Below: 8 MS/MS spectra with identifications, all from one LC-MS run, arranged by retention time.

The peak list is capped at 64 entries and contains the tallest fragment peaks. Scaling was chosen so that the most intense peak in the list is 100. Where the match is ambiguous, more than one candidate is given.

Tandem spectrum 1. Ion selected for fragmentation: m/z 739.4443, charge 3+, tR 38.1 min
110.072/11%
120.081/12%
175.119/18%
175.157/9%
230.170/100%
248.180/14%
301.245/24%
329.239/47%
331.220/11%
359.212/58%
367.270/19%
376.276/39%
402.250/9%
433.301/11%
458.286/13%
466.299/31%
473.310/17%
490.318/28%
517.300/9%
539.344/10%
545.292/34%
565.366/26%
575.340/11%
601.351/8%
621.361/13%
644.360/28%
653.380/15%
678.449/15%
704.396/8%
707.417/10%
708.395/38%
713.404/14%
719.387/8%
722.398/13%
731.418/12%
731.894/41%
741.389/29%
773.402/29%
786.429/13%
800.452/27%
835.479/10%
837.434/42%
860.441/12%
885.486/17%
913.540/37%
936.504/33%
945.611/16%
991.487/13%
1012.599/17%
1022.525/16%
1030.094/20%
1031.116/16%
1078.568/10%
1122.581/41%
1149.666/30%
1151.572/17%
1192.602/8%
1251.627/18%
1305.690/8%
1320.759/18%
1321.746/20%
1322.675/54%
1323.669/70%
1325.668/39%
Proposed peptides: {"(tmt)-ELEANVLTTAPDK(tmt)K(tmt)": 0.90}
Peak annotations:
110.072/11% none
120.081/12% none
175.119/18% none
175.157/9% none
230.170/100% tag ion
248.180/14% none
301.245/24% none
329.239/47% none
331.220/11% a1
359.212/58% b1
367.270/19% y2²⁺
376.276/39% y1
402.250/9% none
433.301/11% none
458.286/13% none
466.299/31% none
473.310/17% y4²⁺
490.318/28% none
517.300/9% none
539.344/10% none
545.292/34% none
565.366/26% none
575.340/11% none
601.351/8% none
621.361/13% none
644.360/28% none
653.380/15% none
678.449/15% none
704.396/8% none
707.417/10% none
708.395/38% none
713.404/14% none
719.387/8% none
722.398/13% none
731.418/12% none
731.894/41% none
741.389/29% none
773.402/29% none
786.429/13% none
800.452/27% none
835.479/10% none
837.434/42% none
860.441/12% none
885.486/17% b6
913.540/37% none
936.504/33% none
945.611/16% y4
991.487/13% none
1012.599/17% none
1022.525/16% none
1030.094/20% none
1031.116/16% none
1078.568/10% none
1122.581/41% none
1149.666/30% none
1151.572/17% none
1192.602/8% none
1251.627/18% none
1305.690/8% none
1320.759/18% none
1321.746/20% none
1322.675/54% none
1323.669/70% none
1325.668/39% none
Likely co-fragmented peptide: (tmt)-VHVIFNYK(tmt) (2+, m/z 739.45): b2 = 466.30 | b3 = 565.37 | y3 = 653.38 | b4 = 678.45 | y4 = 800.45 | y5 = 913.54 | y6 = 1012.60 | y7 = 1149.67

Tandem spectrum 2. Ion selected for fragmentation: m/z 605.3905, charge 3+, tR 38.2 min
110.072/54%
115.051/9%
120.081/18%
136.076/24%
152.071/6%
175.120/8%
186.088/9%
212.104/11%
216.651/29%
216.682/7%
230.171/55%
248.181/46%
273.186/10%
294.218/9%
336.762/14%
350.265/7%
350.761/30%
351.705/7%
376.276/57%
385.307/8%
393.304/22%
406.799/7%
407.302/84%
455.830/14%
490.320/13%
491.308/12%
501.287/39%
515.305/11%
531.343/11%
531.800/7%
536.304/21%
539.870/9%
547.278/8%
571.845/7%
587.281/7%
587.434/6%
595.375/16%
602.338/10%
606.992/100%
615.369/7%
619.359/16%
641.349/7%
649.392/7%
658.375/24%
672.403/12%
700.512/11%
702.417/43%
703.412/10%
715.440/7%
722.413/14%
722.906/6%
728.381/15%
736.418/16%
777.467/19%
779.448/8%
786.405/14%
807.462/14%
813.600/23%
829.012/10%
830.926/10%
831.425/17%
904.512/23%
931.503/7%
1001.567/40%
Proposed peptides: {"(tmt)-K(tmt)ILPPASLC(cam)K(tmt)": 0.99}
Peak annotations:
110.072/54% none
115.051/9% none
120.081/18% none
136.076/24% none
152.071/6% none
175.120/8% none
186.088/9% none
212.104/11% none
216.651/29% none
216.682/7% none
230.171/55% tag ion
248.181/46% none
273.186/10% none
294.218/9% b1²⁺
336.762/14% none
350.265/7% none
350.761/30% b2²⁺
351.705/7% none
376.276/57% y1
385.307/8% none
393.304/22% none
406.799/7% none
407.302/84% b3²⁺
455.830/14% b4²⁺
490.320/13% none
491.308/12% none
501.287/39% y7²⁺
515.305/11% none
531.343/11% none
531.800/7% none
536.304/21% y2
539.870/9% b6²⁺
547.278/8% none
571.845/7% none
587.281/7% none
587.434/6% b1
595.375/16% none
602.338/10% none
606.992/100% none
615.369/7% none
619.359/16% none
641.349/7% none
649.392/7% y3
658.375/24% none
672.403/12% none
700.512/11% b2
702.417/43% none
703.412/10% none
715.440/7% none
722.413/14% none
722.906/6% none
728.381/15% none
736.418/16% y4
777.467/19% none
779.448/8% none
786.405/14% none
807.462/14% y5
813.600/23% b3
829.012/10% none
830.926/10% none
831.425/17% none
904.512/23% y6
931.503/7% none
1001.567/40% y7

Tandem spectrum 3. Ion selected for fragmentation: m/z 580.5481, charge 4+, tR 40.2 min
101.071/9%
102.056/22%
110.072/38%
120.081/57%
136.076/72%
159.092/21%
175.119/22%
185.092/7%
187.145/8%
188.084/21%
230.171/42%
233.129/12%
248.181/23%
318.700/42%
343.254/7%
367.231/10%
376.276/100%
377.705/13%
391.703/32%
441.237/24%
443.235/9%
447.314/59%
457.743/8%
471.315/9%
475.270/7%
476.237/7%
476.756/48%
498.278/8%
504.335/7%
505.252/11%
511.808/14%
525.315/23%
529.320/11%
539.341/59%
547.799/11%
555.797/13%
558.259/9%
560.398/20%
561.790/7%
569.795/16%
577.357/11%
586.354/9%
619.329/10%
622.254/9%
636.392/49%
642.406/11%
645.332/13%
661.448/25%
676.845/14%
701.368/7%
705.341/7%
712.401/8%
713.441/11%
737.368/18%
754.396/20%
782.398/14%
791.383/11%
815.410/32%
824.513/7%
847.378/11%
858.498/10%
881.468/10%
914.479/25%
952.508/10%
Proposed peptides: {"(tmt)-HMFHVAWVDSEDPYK(tmt)": 0.99}
Peak annotations:
101.071/9% none
102.056/22% Imm-E
110.072/38% Imm-H
120.081/57% Imm-F
136.076/72% Imm-Y
159.092/21% Imm-W
175.119/22% none
185.092/7% none
187.145/8% none
188.084/21% none
230.171/42% tag ion
233.129/12% none
248.181/23% none
318.700/42% y3²⁺
343.254/7% none
367.231/10% b1
376.276/100% y1
377.705/13% none
391.703/32% b4²⁺
441.237/24% b5²⁺
443.235/9% none
447.314/59% none
457.743/8% none
471.315/9% none
475.270/7% none
476.237/7% none
476.756/48% b6²⁺
498.278/8% none
504.335/7% none
505.252/11% none
511.808/14% none
525.315/23% none
529.320/11% none
539.341/59% y2
547.799/11% none
555.797/13% none
558.259/9% none
560.398/20% none
561.790/7% none
569.795/16% b7²⁺
577.357/11% none
586.354/9% none
619.329/10% b8²⁺
622.254/9% none
636.392/49% y3
642.406/11% none
645.332/13% b3
661.448/25% none
676.845/14% b9²⁺
701.368/7% none
705.341/7% none
712.401/8% none
713.441/11% none
737.368/18% none
754.396/20% none
782.398/14% b4
791.383/11% none
815.410/32% none
824.513/7% none
847.378/11% none
858.498/10% none
881.468/10% b5
914.479/25% none
952.508/10% b6

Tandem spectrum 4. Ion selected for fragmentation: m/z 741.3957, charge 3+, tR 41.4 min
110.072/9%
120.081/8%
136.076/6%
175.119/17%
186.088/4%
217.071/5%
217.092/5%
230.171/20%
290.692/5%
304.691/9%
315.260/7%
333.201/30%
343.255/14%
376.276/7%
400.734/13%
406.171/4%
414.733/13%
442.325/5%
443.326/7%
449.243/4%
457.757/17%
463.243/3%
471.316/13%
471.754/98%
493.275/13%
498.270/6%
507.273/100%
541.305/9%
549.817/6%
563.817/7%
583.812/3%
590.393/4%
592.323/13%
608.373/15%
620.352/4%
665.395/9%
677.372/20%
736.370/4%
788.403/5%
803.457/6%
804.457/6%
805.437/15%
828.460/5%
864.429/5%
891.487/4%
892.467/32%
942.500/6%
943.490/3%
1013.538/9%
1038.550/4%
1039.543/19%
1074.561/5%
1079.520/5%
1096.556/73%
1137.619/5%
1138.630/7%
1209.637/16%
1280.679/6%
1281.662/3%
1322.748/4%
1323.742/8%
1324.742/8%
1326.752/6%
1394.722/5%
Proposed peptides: {"(tmt)-LQHGYNAIGFSQGGQFLR": 0.99}
Peak annotations:
110.072/9% Imm-H
120.081/8% Imm-F
136.076/6% Imm-Y
175.119/17% y1
186.088/4% int NA
217.071/5% none
217.092/5% none
230.171/20% tag ion
290.692/5% none
304.691/9% b3²⁺
315.260/7% a1
333.201/30% b4²⁺
343.255/14% b1
376.276/7% none
400.734/13% none
406.171/4% int GYNA
414.733/13% b5²⁺
442.325/5% none
443.326/7% none
449.243/4% none
457.757/17% none
463.243/3% b6-NH3²⁺
471.316/13% b2
471.754/98% b6²⁺
493.275/13% none
498.270/6% b7-H2O²⁺
507.273/100% b7²⁺
541.305/9% none
549.817/6% none
563.817/7% b8²⁺
583.812/3% b9-NH3²⁺
590.393/4% none
592.323/13% b9²⁺
608.373/15% b3
620.352/4% y5
665.395/9% b4
677.372/20% y6
736.370/4% none
788.403/5% y7-NH3
803.457/6% none
804.457/6% none
805.437/15% y7
828.460/5% b5
864.429/5% none
891.487/4% none
892.467/32% y8
942.500/6% b6
943.490/3% none
1013.538/9% b7
1038.550/4% none
1039.543/19% y9
1074.561/5% none
1079.520/5% y10-NH3
1096.556/73% y10
1137.619/5% none
1138.630/7% none
1209.637/16% y11
1280.679/6% y12
1281.662/3% none
1322.748/4% none
1323.742/8% none
1324.742/8% none
1326.752/6% none
1394.722/5% y13

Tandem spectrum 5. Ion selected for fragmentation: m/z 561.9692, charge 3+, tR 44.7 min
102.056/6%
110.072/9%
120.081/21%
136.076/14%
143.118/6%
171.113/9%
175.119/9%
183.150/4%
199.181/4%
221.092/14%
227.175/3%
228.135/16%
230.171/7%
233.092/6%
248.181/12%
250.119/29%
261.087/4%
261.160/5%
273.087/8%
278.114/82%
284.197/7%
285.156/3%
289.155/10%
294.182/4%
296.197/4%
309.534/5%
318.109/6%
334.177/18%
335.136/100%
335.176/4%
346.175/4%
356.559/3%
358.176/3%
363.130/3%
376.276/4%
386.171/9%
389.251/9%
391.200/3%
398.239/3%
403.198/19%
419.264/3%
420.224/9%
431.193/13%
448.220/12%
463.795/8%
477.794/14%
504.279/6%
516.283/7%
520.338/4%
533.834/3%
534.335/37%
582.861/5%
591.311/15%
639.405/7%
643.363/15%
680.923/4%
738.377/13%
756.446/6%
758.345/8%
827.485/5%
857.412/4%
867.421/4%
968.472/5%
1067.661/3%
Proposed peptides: {"(tmt)-VAGEGLAVDYAFSR": 0.90}
Peak annotations:
102.056/6% Imm-E
110.072/9% none
120.081/21% Imm-F
136.076/14% Imm-Y
143.118/6% none
171.113/9% none
175.119/9% y1
183.150/4% none
199.181/4% none
221.092/14% none
227.175/3% none
228.135/16% none
230.171/7% tag ion
233.092/6% none
248.181/12% none
250.119/29% none
261.087/4% none
261.160/5% none
273.087/8% none
278.114/82% none
284.197/7% none
285.156/3% none
289.155/10% none
294.182/4% none
296.197/4% none
309.534/5% none
318.109/6% none
334.177/18% none
335.136/100% none
335.176/4% none
346.175/4% none
356.559/3% none
358.176/3% none
363.130/3% none
376.276/4% none
386.171/9% none
389.251/9% none
391.200/3% none
398.239/3% none
403.198/19% none
419.264/3% none
420.224/9% none
431.193/13% none
448.220/12% none
463.795/8% none
477.794/14% none
504.279/6% none
516.283/7% none
520.338/4% none
533.834/3% none
534.335/37% none
582.861/5% none
591.311/15% none
639.405/7% none
643.363/15% b5
680.923/4% none
738.377/13% none
756.446/6% b6
758.345/8% y6
827.485/5% b7
857.412/4% y7
867.421/4% none
968.472/5% none
1067.661/3% none

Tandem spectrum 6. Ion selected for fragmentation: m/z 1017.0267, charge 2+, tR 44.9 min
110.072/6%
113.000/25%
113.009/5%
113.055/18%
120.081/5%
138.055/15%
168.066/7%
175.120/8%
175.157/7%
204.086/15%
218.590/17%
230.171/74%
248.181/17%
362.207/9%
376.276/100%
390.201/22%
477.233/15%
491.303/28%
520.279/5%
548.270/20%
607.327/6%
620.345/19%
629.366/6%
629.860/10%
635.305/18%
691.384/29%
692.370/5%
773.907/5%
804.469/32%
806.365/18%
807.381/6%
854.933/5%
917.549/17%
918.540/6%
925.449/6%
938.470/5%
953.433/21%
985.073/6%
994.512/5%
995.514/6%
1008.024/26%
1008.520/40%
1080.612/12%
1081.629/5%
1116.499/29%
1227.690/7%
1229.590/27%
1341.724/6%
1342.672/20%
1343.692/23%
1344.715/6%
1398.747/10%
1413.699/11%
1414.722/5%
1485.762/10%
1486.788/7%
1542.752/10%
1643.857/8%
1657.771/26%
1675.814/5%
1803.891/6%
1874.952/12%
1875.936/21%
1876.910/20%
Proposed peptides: {"(tmt)-C(cam)SASGNFYILAEDK(tmt)": 0.99}
Peak annotations:
110.072/6% none
113.000/25% none
113.009/5% none
113.055/18% none
120.081/5% Imm-F
138.055/15% none
168.066/7% none
175.120/8% none
175.157/7% none
204.086/15% none
218.590/17% none
230.171/74% tag ion
248.181/17% none
362.207/9% a1
376.276/100% y1
390.201/22% b1
477.233/15% b2
491.303/28% y2
520.279/5% a3
548.270/20% b3
607.327/6% none
620.345/19% y3
629.366/6% none
629.860/10% none
635.305/18% b4
691.384/29% y4
692.370/5% none
773.907/5% none
804.469/32% y5
806.365/18% b6
807.381/6% none
854.933/5% none
917.549/17% y6
918.540/6% none
925.449/6% none
938.470/5% none
953.433/21% b7
985.073/6% none
994.512/5% none
995.514/6% none
1008.024/26% p-H2O²⁺
1008.520/40% p-NH3²⁺
1080.612/12% y7
1081.629/5% none
1116.499/29% b8
1227.690/7% y8
1229.590/27% b9
1341.724/6% y9
1342.672/20% b10
1343.692/23% none
1344.715/6% none
1398.747/10% y10
1413.699/11% b11
1414.722/5% none
1485.762/10% y11
1486.788/7% none
1542.752/10% b12
1643.857/8% y13
1657.771/26% b13
1675.814/5% none
1803.891/6% none
1874.952/12% none
1875.936/21% none
1876.910/20% none

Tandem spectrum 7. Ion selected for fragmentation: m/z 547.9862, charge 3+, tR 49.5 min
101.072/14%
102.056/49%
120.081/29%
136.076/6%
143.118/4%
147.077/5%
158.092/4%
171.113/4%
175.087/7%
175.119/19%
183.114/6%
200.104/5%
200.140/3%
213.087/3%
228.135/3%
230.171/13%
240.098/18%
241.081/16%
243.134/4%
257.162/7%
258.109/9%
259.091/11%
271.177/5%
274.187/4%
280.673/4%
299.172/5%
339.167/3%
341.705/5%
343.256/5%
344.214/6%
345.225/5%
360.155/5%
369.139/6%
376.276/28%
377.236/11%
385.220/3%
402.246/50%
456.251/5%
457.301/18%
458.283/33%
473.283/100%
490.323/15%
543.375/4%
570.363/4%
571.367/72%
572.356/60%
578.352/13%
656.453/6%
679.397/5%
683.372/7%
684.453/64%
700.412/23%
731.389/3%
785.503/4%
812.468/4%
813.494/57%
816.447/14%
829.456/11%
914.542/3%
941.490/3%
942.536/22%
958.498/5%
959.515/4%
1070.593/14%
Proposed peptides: {"(tmt)-LDLLEEQVAGAVR": 0.99}
Peak annotations:
101.072/14% Imm-Q
102.056/49% Imm-E
120.081/29% none
136.076/6% none
143.118/4% int VA-CO
147.077/5% none
158.092/4% y1-NH3
171.113/4% int VA
175.087/7% none
175.119/19% y1
183.114/6% none
200.104/5% int AGA
200.140/3% int QV-CO
213.087/3% none
228.135/3% int QV
230.171/13% tag ion
240.098/18% int EQ-H2O
241.081/16% int EE-H2O
243.134/4% int LE
257.162/7% y2-NH3
258.109/9% int EQ
259.091/11% int EE
271.177/5% none
274.187/4% y2
280.673/4% none
299.172/5% int QVA
339.167/3% none
341.705/5% none
343.256/5% b1
344.214/6% none
345.225/5% y3
360.155/5% none
369.139/6% none
376.276/28% none
377.236/11% none
385.220/3% y4-NH3
402.246/50% y4
456.251/5% none
457.301/18% none
458.283/33% b2
473.283/100% y5
490.323/15% none
543.375/4% a3
570.363/4% none
571.367/72% b3
572.356/60% y6
578.352/13% none
656.453/6% a4
679.397/5% none
683.372/7% none
684.453/64% b4
700.412/23% y7
731.389/3% none
785.503/4% a5
812.468/4% none
813.494/57% b5
816.447/14% none
829.456/11% y8
914.542/3% a6
941.490/3% none
942.536/22% b6
958.498/5% y9
959.515/4% none
1070.593/14% b7

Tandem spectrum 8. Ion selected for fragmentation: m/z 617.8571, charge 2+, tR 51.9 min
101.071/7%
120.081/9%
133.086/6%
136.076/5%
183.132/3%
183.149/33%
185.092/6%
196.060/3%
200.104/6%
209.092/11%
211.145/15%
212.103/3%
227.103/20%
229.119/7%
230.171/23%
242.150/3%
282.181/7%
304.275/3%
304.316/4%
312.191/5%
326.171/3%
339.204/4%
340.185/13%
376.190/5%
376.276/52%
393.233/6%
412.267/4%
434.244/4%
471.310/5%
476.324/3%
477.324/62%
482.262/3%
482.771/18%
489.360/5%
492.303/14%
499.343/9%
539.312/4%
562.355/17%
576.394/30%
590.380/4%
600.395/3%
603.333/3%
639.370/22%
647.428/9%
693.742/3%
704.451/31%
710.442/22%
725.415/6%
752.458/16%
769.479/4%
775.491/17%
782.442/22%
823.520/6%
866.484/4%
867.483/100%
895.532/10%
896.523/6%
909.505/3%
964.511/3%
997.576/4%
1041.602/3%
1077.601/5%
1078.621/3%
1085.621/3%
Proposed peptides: {"(ac)-SPILGYWK(tmt)": 0.99}
Peak annotations:
101.071/7% none
120.081/9% none
133.086/6% none
136.076/5% Imm-Y
183.132/3% none
183.149/33% none
185.092/6% none
196.060/3% none
200.104/6% none
209.092/11% b2-H2O
211.145/15% none
212.103/3% none
227.103/20% b2
229.119/7% none
230.171/23% tag ion
242.150/3% none
282.181/7% none
304.275/3% none
304.316/4% none
312.191/5% a3
326.171/3% none
339.204/4% none
340.185/13% b3
376.190/5% none
376.276/52% y1
393.233/6% none
412.267/4% none
434.244/4% none
471.310/5% none
476.324/3% none
477.324/62% none
482.262/3% none
482.771/18% none
489.360/5% none
492.303/14% none
499.343/9% none
539.312/4% none
562.355/17% y2
576.394/30% none
590.380/4% none
600.395/3% none
603.333/3% none
639.370/22% none
647.428/9% none
693.742/3% none
704.451/31% none
710.442/22% none
725.415/6% y3
752.458/16% none
769.479/4% none
775.491/17% none
782.442/22% y4
823.520/6% none
866.484/4% none
867.483/100% none
895.532/10% y5
896.523/6% none
909.505/3% none
964.511/3% none
997.576/4% none
1041.602/3% none
1077.601/5% none
1078.621/3% none
1085.621/3% none
Likely co-fragmented peptide: (tmt)-YVFLDPLAGAVTK(tmt) (3+, m/z 618.04): y2 = 477.32 | b2 = 492.30 | y3 = 576.39 | b3 = 639.37 | y4 = 647.43 | y5 = 704.45 | b4 = 752.46 | y6 = 775.49 | b5 = 867.48

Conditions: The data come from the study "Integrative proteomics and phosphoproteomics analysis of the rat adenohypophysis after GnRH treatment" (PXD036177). Origin (species): Rattus norvegicus. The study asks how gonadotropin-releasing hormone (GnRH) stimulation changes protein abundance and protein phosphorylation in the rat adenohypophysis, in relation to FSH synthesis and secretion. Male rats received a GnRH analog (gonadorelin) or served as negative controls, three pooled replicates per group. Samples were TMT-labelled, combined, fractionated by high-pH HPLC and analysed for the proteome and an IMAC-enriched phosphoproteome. Proteins were cut into peptides with trypsin. How were the spectra acquired? On Q Exactive HF, using HCD.